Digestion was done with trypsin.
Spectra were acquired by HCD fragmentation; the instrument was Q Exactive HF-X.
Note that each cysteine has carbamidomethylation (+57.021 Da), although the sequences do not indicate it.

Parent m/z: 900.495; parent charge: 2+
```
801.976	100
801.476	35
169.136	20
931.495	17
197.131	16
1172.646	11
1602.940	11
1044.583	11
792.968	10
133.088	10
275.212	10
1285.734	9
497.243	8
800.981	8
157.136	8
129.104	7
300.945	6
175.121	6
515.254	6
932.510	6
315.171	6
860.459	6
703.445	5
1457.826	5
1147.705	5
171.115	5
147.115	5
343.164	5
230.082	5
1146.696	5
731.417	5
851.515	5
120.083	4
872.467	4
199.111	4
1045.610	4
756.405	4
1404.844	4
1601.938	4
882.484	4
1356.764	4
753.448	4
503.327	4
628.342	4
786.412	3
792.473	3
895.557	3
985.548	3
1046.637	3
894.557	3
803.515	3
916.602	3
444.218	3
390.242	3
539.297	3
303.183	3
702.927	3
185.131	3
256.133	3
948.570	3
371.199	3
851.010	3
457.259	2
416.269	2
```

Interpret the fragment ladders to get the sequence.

Precursor (2+) at m/z 900.495: neutral mass 1798.975 Da.

y-ion series, C-terminus onward, starting at 19.018 (water plus a proton):
y1 175.121: +156.103 = R
y2 303.183: +128.062 = Q
y3 416.269: +113.086 = L/I
y? 731.417: +315.148 = an open gap
y? 860.459: +129.042 = E
y? 931.495: +71.036 = A
y? 1044.583: +113.088 = L/I
y? 1172.646: +128.063 = Q
y? 1285.734: +113.088 = L/I
y? 1356.764: +71.030 = A
y? 1457.826: +101.062 = T
Difference between MH+ and the last y ion: 342.16 = an open gap

Here is the b series, read from the N-terminus and starting from a proton (1.007):
b? 230.082: +229.075 = a gap, perhaps D + N
b? 343.164: +113.082 = L/I
b? 444.218: +101.054 = T
b? 515.254: +71.036 = A
b? 628.342: +113.088 = L/I
b? 756.405: +128.063 = Q

Combined: (229.075 Da)LTALQLAE(315.148 Da)LQR. These steps give only the mass of each gap. L is written for L/I.

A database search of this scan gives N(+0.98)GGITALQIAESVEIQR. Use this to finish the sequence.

229.075 Da is N(+0.98)GG, whose residues add up to 229.070.
315.148 Da is SVE, whose residues add up to 315.143.
Total: 1798.942 Da calculated, 1798.975 Da from the precursor.

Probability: 98%
Peak assignments: 175.121 y1, 230.082 b3, 303.183 y2, 315.171 a4, 343.164 b4, 371.199 int(EIQ), 416.269 y3, 444.218 b5, 497.243 b6-18, 515.254 b6, 628.342 b7, 731.417 y6, 756.405 b8, 860.459 y7, 931.495 y8, 1044.583 y9, 1172.646 y10, 1285.734 y11, 1356.764 y12, 1457.826 y13